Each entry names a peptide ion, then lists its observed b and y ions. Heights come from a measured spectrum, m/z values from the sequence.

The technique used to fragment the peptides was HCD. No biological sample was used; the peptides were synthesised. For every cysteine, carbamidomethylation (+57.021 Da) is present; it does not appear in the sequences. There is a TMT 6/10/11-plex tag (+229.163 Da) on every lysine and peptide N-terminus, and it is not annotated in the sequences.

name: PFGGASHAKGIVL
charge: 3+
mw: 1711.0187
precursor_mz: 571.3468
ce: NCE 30
moz: [231.17, 442.23, 477.75, 483.82, 588.33, 656.38, 659.37, 684.89, 741.44, 746.40, 758.53, 829.57]
h: [19.1, 100.0, 61.9, 28.6, 4.8, 9.5, 33.3, 9.5, 14.3, 66.7, 33.3, 42.9]
ann: ["y2", "b7(2+)", "b8(2+)", "y7(2+)", "b4", "b9(2+)", "b5", "b10(2+)", "b11(2+)", "b6", "y5", "y6"]

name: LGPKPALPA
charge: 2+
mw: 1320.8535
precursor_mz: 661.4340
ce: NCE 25
moz: [187.11, 343.25, 400.28, 427.80, 468.28, 511.84, 568.38, 616.91, 854.59, 922.59, 979.61, 1135.76]
h: [7.0, 5.0, 2.0, 4.0, 1.0, 6.0, 100.0, 3.0, 2.0, 1.0, 3.0, 5.0]
ann: ["y2", "b1", "b2", "b4(2+)", "y5", "b6(2+)", "b7(2+)", "b8(2+)", "b4", "y7", "y8", "b7"]

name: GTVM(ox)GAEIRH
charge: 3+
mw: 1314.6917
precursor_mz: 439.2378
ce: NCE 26
moz: [156.08, 213.13, 277.66, 312.18, 313.17, 341.69, 388.24, 415.20, 425.26, 464.74, 487.31, 554.30, 580.82, 625.34, 634.34, 682.36, 691.36, 762.40, 829.40, 891.44]
h: [15.0, 4.0, 4.0, 7.0, 9.0, 14.0, 19.0, 25.0, 24.0, 1.0, 100.0, 48.0, 18.0, 10.0, 8.0, 59.0, 24.0, 3.0, 3.0, 2.0]
ann: ["y1", "y3(2+)", "y4(2+)", "y2", "y5(2+)", "y6(2+)", "b2", "y7(2+)", "y3", "y8(2+)", "b3", "y4", "b9(2+)", "y5", "b4", "y6", "b5", "b6", "y7", "b7"]

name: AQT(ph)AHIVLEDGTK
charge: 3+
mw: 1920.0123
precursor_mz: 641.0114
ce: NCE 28
moz: [301.21, 376.28, 409.69, 429.27, 466.23, 477.32, 495.79, 515.77, 534.34, 552.33, 572.31, 620.86, 636.83, 649.37, 656.38, 681.32, 694.34, 722.86, 778.41, 818.38, 891.50, 931.46, 990.57, 1030.53, 1103.65]
h: [1.0, 17.0, 100.0, 1.0, 54.0, 9.0, 1.0, 65.0, 42.0, 1.0, 21.0, 4.0, 20.0, 43.0, 6.0, 3.0, 13.0, 2.0, 42.0, 6.0, 45.0, 1.0, 31.0, 1.0, 7.0]
ann: ["b1", "y1", "b5(2+)", "b2", "b6(2+)", "y2", "y7(2+)", "b7(2+)", "y3", "y8(2+)", "b8(2+)", "y9(2+)", "b9(2+)", "y4", "y10(2+)", "b4", "b10(2+)", "b11(2+)", "y5", "b5", "y6", "b6", "y7", "b7", "y8"]

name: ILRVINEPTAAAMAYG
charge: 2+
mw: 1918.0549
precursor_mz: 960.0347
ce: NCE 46
moz: [239.10, 310.14, 343.25, 456.34, 582.87, 612.44, 633.39, 668.91, 704.43, 711.51, 739.95, 824.59, 938.63, 1067.68]
h: [21.0, 8.0, 45.0, 22.0, 51.0, 12.0, 100.0, 78.0, 33.0, 5.0, 5.0, 7.0, 16.0, 27.0]
ann: ["y2", "y3", "b1", "b2", "b8(2+)", "b3", "b9(2+)", "b10(2+)", "b11(2+)", "b4", "b12(2+)", "b5", "b6", "b7"]

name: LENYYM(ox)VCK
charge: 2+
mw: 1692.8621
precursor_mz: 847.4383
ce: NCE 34
moz: [343.25, 376.28, 472.30, 536.31, 586.34, 635.37, 749.40, 782.41, 912.47, 945.47, 1059.50, 1108.54, 1158.57, 1222.58, 1351.62]
h: [99.0, 74.0, 100.0, 92.0, 78.0, 47.0, 74.0, 11.0, 48.0, 9.0, 9.0, 3.0, 27.0, 4.0, 4.0]
ann: ["b1", "y1", "b2", "y2", "b3", "y3", "b4", "y4", "b5", "y5", "b6", "y6", "b7", "y7", "y8"]

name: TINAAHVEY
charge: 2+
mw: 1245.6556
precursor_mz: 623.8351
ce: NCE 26
moz: [182.08, 410.19, 419.24, 468.78, 533.30, 547.25, 558.34, 629.38, 700.42, 837.48, 936.55]
h: [1.0, 2.0, 100.0, 49.0, 73.0, 6.0, 1.0, 6.0, 36.0, 8.0, 2.0]
ann: ["y1", "y3", "b6(2+)", "b7(2+)", "b8(2+)", "y4", "b3", "b4", "b5", "b6", "b7"]